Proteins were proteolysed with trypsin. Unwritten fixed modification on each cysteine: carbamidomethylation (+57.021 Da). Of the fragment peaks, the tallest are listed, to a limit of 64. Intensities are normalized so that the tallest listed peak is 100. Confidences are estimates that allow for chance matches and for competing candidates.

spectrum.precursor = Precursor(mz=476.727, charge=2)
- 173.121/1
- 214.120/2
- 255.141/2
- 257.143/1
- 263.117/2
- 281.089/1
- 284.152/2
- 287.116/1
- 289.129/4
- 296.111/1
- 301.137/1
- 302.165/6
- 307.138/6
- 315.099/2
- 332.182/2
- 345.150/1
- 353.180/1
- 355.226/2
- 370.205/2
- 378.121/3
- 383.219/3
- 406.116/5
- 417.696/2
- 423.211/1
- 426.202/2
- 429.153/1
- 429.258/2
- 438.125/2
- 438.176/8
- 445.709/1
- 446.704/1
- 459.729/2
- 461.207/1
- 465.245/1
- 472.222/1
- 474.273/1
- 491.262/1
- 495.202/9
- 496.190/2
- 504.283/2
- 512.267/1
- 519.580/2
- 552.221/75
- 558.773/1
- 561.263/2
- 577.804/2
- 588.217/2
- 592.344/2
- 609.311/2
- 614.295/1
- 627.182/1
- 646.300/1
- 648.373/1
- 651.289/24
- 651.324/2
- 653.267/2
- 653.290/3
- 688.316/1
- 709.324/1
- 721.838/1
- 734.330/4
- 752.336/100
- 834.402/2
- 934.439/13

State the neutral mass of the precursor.
951.439 Da, which is the difference m/z − 1.00728 multiplied by 2.

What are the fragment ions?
{"y7": 752.34, "y5": 552.22, "y6": 651.29, "y4": 495.20, "y3": 438.18, "y2": 307.14, "b3": 302.17, "internal GGMC": 406.12, "y7-H2O": 734.33, "y2-H2O": 289.13, "b4-H2O": 383.22, "y8^2+": 426.20, "b3-H2O": 284.15, "y8-NH3^2+": 417.70}

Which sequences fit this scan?
TVTVGGMCK - 0.99

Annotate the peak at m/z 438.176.
m/z 438.176 = y3; the last 3 residues (MCK), charge 1+.